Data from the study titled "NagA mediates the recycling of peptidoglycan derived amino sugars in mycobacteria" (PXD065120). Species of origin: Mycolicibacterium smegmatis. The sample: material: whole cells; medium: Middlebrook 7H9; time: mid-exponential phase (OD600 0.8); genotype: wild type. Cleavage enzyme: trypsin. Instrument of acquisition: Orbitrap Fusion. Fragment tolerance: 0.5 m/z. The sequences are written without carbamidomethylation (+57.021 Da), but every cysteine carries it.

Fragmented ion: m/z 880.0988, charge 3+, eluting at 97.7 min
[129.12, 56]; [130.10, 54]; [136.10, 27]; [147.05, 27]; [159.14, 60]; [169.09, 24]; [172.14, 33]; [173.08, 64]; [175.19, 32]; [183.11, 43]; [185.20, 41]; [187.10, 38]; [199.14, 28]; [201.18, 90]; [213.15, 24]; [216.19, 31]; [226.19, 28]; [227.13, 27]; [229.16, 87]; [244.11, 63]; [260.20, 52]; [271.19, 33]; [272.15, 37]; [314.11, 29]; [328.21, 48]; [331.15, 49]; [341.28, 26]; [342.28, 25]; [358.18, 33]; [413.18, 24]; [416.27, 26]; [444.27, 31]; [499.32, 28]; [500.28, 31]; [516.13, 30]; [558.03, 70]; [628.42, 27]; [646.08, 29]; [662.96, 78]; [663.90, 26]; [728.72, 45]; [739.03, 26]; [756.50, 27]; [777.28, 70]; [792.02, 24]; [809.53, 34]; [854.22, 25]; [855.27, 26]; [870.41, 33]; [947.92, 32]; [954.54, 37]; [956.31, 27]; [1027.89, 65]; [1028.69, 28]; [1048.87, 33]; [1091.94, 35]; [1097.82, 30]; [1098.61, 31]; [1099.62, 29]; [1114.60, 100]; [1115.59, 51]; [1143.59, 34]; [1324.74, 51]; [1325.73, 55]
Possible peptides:
  LSQDVGENGWPMPLPEELRDDLK (0.99)
Modified residues: none
Formula: C115H180N30O39S
Theoretical neutral mass: 2637.2745 Da
Error: +0.0 ppm
Backbone bonds with an ion: 10 of 22
Protein match: Probable cytosol aminopeptidase (pepA, A0R069)
Protein positions: 421-443
Species: Mycolicibacterium smegmatis
Order taken from the database: L1-S2, Q3-D4, G6-G9, P13-L14, P15-D21
Marked peaks:
ion	m/z
y1	147.05
y2	260.20
y9	1114.60
y9^2	558.03
y11	1324.74
y11^2	662.96
y12^2	728.72
y13^2	777.28
y14^2	870.41
y18^2	1048.87
b2	201.18
b4	444.27
y1-H2O	129.12
y5-H2O	628.42
a2	173.08
a4	416.27
y19^2 or y9-NH3	1097.82
imm(W)	159.14
y9 13C	1115.59